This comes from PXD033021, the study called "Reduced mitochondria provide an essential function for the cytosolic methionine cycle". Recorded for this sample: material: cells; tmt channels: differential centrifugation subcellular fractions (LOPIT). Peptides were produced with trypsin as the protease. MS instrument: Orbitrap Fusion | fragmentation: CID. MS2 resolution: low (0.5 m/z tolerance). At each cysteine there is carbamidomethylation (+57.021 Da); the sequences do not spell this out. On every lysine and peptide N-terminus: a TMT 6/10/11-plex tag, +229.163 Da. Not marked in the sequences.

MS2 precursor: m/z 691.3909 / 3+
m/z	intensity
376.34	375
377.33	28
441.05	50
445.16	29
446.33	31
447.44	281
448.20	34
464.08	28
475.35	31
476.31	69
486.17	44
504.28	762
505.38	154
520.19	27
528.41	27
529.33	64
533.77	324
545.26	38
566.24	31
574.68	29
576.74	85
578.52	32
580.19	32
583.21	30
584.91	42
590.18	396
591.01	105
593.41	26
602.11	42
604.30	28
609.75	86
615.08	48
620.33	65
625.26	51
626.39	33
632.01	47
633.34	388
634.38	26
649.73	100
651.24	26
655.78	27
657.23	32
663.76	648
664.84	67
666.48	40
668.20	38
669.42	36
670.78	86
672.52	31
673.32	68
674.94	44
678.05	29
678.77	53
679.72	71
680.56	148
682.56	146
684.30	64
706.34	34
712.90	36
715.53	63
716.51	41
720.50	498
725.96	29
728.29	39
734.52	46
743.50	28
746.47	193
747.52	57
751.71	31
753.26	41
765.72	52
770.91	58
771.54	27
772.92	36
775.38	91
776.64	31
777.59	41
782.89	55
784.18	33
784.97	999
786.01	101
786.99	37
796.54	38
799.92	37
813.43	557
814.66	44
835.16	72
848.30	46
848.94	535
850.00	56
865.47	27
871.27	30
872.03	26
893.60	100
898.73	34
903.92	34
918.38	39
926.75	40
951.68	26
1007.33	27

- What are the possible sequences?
  WIHDVADIFLEGAK
Posterior probability: 0.99

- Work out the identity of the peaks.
  y1 (376.34), y1 isotope (377.33), y2 (447.44), y3 (504.28), y3 isotope (505.38), b2 (529.33), b7(2+) (533.77), b8(2+) (590.18), y4 (633.34), y4 isotope (634.38), b9(2+) (663.76), b3 (666.48), b10(2+) (720.50), y5 (746.47), y5 isotope (747.52), b11(2+) (784.97), b12(2+) (813.43), b13(2+) (848.94), y6 (893.60)

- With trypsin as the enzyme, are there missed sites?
  The peptide contains none.

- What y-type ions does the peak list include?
  y1, y2, y3, y4, y5 and y6.

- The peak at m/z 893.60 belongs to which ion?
  You are looking at y6 at m/z 893.60, which corresponds to the last 6 residues (FLEGAK), charge 1+.

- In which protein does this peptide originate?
  Acyl-CoA-dependent ceramide synthase (PAPYR_3212, A0ABQ8UQK9), residues 160 to 173.